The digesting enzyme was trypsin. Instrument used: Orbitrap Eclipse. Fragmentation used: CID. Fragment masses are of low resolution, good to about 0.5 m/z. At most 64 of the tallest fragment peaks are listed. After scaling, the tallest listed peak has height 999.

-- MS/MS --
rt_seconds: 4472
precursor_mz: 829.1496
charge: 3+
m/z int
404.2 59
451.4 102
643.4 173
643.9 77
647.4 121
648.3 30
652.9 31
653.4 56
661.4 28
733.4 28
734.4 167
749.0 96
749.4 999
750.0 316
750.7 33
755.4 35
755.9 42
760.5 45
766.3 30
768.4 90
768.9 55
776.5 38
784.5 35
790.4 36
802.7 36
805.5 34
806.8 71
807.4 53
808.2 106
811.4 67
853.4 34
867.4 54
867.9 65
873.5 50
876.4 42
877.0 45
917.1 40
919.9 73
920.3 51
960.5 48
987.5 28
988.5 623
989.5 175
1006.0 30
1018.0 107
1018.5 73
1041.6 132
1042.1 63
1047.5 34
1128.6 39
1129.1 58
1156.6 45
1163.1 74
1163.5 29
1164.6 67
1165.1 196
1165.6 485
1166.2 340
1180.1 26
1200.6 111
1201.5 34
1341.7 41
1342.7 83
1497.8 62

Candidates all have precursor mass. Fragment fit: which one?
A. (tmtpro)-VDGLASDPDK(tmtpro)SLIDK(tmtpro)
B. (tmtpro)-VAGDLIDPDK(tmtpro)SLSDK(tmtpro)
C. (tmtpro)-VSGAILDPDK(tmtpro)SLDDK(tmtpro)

Pick B, (tmtpro)-VAGDLIDPDK(tmtpro)SLSDK(tmtpro). Matched b and y ions by option: 6 for A, 20 for B and 6 for C.

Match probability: 99%
Explained peaks:
| m/z | ion |
|---|---|
| 404.2 | b1+ |
| 451.4 | y1+ |
| 643.4 | y6++ |
| 647.4 | b4+ |
| 648.3 | b4+ iso1 |
| 653.4 | y3+ |
| 749.4 | y8++ |
| 760.5 | b5+ |
| 766.3 | y4+ |
| 808.2 | b10-H2O++ |
| 853.4 | y5+ |
| 873.5 | b6+ |
| 917.1 | b12++ |
| 920.3 | y11++ |
| 988.5 | b7+ |
| 989.5 | b7+ iso1 |
| 1018.0 | b14++ |
| 1041.6 | y14++ |
| 1200.6 | b9+ |
| 1201.5 | b9+ iso1 |
| 1497.8 | y8+ |